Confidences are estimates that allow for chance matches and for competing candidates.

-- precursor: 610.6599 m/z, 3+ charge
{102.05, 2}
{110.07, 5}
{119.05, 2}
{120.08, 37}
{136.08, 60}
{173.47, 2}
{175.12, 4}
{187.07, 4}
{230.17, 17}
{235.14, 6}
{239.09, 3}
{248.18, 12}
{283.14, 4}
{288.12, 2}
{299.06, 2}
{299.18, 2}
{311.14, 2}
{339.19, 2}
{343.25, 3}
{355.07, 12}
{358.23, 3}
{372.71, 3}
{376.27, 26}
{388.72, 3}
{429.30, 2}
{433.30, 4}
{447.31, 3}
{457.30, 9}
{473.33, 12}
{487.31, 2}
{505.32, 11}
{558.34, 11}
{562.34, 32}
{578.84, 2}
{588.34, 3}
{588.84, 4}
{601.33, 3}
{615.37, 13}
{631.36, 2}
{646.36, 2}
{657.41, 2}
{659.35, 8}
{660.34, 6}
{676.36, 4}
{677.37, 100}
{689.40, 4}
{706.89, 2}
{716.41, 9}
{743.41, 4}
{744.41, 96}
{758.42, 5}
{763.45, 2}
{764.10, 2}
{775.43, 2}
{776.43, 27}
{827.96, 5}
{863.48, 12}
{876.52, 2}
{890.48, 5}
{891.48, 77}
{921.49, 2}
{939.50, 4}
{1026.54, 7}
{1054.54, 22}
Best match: [TMT6plex]-GAVTGEFYVN[Deamidated]GEK[TMT6plex]
Confidence in the match: 99%
Formula: C77[13C]8H130N16[15N]2O26
Calculated mass: 1828.9613 Da
Mass error: -1.9 ppm
Backbone bonds with an ion: 11 of 12
Protein match: Uncharacterized protein (CTHT_0055120, G0SBX3)
Organism: Chaetomium thermophilum
Observed mass: 1828.958 Da
Interpreted peaks:
{102.05, 2} "E immonium"
{110.07, 5} "n/a"
{119.05, 2} "n/a"
{120.08, 37} "F immonium"
{136.08, 60} "Y immonium"
{173.47, 2} "n/a"
{175.12, 4} "n/a"
{187.07, 4} "internal-GE"
{230.17, 17} "cleaved tag"
{235.14, 6} "n/a"
{239.09, 3} "n/a"
{248.18, 12} "n/a"
{283.14, 4} "internal-FY-CO"
{288.12, 2} "internal-TGE"
{299.06, 2} "n/a"
{299.18, 2} "n/a"
{311.14, 2} "internal-FY"
{339.19, 2} "y4++"
{343.25, 3} "n/a"
{355.07, 12} "n/a"
{358.23, 3} "b2"
{372.71, 3} "n/a"
{376.27, 26} "y1"
{388.72, 3} "y5++"
{429.30, 2} "a3"
{433.30, 4} "n/a"
{447.31, 3} "n/a"
{457.30, 9} "b3"
{473.33, 12} "n/a"
{487.31, 2} "y2-H2O"
{505.32, 11} "y2"
{558.34, 11} "b4"
{562.34, 32} "y3"
{578.84, 2} "n/a"
{588.34, 3} "n/a"
{588.84, 4} "n/a"
{601.33, 3} "n/a"
{615.37, 13} "b5"
{631.36, 2} "n/a"
{646.36, 2} "n/a"
{657.41, 2} "n/a"
{659.35, 8} "y4-H2O"
{660.34, 6} "y4-NH3"
{676.36, 4} "n/a"
{677.37, 100} "y4"
{689.40, 4} "n/a"
{706.89, 2} "n/a"
{716.41, 9} "a6"
{743.41, 4} "n/a"
{744.41, 96} "b6"
{758.42, 5} "y5-H2O"
{763.45, 2} "n/a"
{764.10, 2} "n/a"
{775.43, 2} "n/a"
{776.43, 27} "y5"
{827.96, 5} "n/a"
{863.48, 12} "a7"
{876.52, 2} "n/a"
{890.48, 5} "n/a"
{891.48, 77} "b7"
{921.49, 2} "y6-H2O"
{939.50, 4} "y6"
{1026.54, 7} "a8"
{1054.54, 22} "b8"

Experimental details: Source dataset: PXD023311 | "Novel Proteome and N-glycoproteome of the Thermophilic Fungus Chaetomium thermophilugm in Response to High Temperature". Species: Thermochaetoides thermophila. Sample conditions: strain: CGMCC 3.17990; material: mycelium; medium: CCM medium; time: 3 days growth; temperature: 30, 50 and 55 °C mixed in one TMT set; fraction: 9. Digestion of the proteins employed trypsin. How were the spectra acquired? On Q Exactive Plus, using HCD.